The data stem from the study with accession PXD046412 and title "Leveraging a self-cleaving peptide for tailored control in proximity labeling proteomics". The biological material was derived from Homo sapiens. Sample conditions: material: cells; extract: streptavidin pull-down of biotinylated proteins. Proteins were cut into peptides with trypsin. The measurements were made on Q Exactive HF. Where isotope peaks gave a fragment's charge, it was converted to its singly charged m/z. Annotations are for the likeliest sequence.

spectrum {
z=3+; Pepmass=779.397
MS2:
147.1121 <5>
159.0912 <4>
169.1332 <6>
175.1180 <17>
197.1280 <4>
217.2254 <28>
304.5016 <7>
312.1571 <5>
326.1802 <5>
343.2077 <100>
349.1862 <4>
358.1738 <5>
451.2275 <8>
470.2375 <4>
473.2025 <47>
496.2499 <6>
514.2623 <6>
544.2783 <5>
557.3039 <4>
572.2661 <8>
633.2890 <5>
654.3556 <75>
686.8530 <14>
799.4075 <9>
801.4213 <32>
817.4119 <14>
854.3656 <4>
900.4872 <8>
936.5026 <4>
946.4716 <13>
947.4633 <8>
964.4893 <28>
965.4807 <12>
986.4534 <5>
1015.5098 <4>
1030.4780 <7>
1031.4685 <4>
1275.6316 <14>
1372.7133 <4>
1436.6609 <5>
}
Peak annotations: [(175.12, "y1 +R"), (358.17, "y5(2+)"), (654.36, "b12(2+)")]
Candidate sequences:
- SLSLQYSAKDLTEGKEYTFR [0.60]
- something else [0.40]